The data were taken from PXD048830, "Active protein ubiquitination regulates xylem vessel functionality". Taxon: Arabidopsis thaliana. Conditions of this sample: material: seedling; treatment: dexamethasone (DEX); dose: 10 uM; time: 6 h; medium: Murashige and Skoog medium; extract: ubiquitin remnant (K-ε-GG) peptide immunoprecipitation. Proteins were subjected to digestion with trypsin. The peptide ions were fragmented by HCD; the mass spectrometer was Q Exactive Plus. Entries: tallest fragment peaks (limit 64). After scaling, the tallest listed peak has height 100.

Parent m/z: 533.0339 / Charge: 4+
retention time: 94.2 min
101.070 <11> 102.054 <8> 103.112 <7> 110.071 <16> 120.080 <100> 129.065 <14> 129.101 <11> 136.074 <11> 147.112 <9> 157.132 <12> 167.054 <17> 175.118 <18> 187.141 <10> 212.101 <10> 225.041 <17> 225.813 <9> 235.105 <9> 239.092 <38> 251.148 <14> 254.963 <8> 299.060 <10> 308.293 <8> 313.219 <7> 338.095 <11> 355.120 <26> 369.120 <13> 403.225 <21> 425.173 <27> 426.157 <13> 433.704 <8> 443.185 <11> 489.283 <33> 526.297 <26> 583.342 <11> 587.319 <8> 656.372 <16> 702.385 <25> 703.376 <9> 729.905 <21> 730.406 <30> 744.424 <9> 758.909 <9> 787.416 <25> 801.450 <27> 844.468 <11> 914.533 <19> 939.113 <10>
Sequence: QQDALDFFLHLVGK[GG]VER
Conf.: 0.99
Formula: C96H149N27O28 | Explained intensity: 57% | Bond coverage: 10 of 16 | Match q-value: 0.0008 | Observed mass: 2128.106 Da | Order not shown by the fragments: Q1-A4, F8-L9, G13-K14, V15-E16
Marked peaks: 101.070 (a1) | 102.054 (E immonium) | 110.071 (H immonium) | 120.080 (F immonium) | 175.118 (y1) | 251.148 (internal-LH) | 355.120 (b3-NH3) | 403.225 (y3) | 425.173 (b4-H2O) | 426.157 (b4-NH3) | 443.185 (b4) | 526.297 (y8^2) | 656.372 (y10^2) | 702.385 (y5) | 729.905 (y11^2) | 730.406 (y11^2+i) | 787.416 (y12^2) | 801.450 (y6) | 914.533 (y7)